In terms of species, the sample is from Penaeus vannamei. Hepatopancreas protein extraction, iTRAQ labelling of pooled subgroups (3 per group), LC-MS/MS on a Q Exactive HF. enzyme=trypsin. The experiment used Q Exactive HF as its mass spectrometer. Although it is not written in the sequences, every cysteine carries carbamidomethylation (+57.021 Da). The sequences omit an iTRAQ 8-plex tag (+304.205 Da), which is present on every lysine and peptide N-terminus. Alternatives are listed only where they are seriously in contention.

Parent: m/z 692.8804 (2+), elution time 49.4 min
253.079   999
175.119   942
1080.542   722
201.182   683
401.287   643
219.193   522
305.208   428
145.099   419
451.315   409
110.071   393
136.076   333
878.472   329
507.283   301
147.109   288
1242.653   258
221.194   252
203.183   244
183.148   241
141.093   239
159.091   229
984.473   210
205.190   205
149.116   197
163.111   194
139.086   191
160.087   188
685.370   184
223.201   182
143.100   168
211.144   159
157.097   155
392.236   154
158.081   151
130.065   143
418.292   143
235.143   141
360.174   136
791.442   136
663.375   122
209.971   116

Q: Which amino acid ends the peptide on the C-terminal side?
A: Arginine, R.

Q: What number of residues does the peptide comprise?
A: Residue count: 8.

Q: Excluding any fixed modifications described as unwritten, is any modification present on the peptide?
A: Yes, the peptide carries oxidation on W1.

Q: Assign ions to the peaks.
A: {"y_1 +R": 175.119, "y_3 +LL": 401.287, "y_5 +FD": 663.375, "y_6 +Q": 791.442, "y_7 +S": 878.472, "b_1 +W(ox)": 507.283, "b_5": 984.473, "b_6-NH3": 1080.542, "immonium W": 159.091}

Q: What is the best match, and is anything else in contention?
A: W(ox)SQFDLLR (prob. 90%)

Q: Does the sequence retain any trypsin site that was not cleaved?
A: Zero missed sites.

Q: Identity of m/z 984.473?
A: The signal at m/z 984.473 corresponds to b_5, namely the first 5 residues (WSQFD), charge 1+.

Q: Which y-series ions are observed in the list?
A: y1, y3, y5, y6 and y7.